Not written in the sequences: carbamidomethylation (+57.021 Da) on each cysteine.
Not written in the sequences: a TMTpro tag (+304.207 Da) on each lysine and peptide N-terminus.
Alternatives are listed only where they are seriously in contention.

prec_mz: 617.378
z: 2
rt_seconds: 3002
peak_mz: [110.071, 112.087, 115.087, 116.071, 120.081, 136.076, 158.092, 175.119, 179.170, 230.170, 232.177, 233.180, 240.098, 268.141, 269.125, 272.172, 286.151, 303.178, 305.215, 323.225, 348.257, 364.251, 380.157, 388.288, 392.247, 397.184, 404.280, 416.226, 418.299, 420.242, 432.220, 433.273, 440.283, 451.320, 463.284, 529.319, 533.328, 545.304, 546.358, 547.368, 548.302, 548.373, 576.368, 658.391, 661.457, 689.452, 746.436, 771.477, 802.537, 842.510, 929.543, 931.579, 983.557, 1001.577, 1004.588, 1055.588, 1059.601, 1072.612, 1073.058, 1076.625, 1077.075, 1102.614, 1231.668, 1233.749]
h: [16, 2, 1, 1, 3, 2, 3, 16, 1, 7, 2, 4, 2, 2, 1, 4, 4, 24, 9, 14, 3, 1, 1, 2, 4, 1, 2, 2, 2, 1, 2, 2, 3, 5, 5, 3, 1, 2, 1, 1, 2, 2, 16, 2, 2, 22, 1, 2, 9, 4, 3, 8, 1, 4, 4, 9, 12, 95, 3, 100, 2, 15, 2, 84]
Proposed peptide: SALIIEQR (prob. 99%)
Modified residues: only the fixed ones; Formula: C48[13C]7H97N13[15N]2O16; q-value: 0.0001; Precursor neutral mass: 1232.741 Da; Residues the ladder does not order: none
Peaks accounted for: 1233.749 -> prec; 303.178 -> y2; 689.452 -> b4; 175.119 -> y1; 576.368 -> b3; 305.215 -> intact tag; 802.537 -> b5; 931.579 -> b6; 463.284 -> b2; 286.151 -> y2-NH3; 392.247 -> b1; 842.510 -> y7; 158.092 -> y1-NH3; 545.304 -> y4; 771.477 -> y6; 658.391 -> y5; 548.373 -> a3; 432.220 -> y3; 112.087 -> R-NH3 immonium; 661.457 -> a4; 364.251 -> a1

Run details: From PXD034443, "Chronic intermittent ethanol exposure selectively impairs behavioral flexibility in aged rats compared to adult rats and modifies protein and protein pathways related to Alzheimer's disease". Source species: Rattus norvegicus. Conditions of this sample: material: hippocampus; time: aged (70 weeks old at start); tmt mix: ethanol gavage and water gavage rats; fraction: 3. Enzyme: trypsin. These spectra were measured on Q Exactive HF.